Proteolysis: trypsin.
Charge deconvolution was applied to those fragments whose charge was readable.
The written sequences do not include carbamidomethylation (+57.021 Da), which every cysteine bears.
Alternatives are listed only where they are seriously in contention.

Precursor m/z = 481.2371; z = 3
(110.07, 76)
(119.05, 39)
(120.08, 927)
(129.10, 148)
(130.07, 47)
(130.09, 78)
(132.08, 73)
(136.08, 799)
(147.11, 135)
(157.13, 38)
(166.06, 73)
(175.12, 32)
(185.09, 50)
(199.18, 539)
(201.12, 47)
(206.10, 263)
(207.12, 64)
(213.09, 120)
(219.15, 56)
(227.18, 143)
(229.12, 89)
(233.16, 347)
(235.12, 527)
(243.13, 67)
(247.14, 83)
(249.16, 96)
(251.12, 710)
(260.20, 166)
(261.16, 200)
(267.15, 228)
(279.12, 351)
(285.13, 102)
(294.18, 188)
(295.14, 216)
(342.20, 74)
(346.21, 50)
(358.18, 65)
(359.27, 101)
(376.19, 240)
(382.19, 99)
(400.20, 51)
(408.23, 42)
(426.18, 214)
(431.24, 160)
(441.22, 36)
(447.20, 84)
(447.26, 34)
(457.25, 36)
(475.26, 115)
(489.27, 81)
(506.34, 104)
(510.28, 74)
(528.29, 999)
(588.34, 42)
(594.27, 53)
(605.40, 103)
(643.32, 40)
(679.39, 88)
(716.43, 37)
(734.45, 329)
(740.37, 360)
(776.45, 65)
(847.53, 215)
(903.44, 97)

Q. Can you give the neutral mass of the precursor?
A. The m/z less the proton mass (1.00728), all multiplied by 3, is 1440.689 Da.

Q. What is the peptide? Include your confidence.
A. MFFLYPDPHFK - 99%

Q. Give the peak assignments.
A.
ion	m/z
y4	528.29
F immonium	120.08
Y immonium	136.08
a2	251.12
int PH	235.12
y6	740.37
b2	279.12
int FL-28	233.16
int FF-28	267.15
int FF	295.14
b3	426.18
int FL	261.16
y2	294.18
y3	431.24
y1-18	129.10
y1	147.11
int PD	213.09
int HF	285.13
int PHF	382.19
y7	903.44
int PDPH	447.20
y1-17	130.09
H immonium	110.07
y4-18	510.28
int PH-28	207.12
int PDPHF	594.27
int PD-28	185.09
int FFL	408.23
y5	643.32

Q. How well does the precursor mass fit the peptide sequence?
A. The theoretical value, m/z 481.2373, yields a relative error of -0.4 ppm.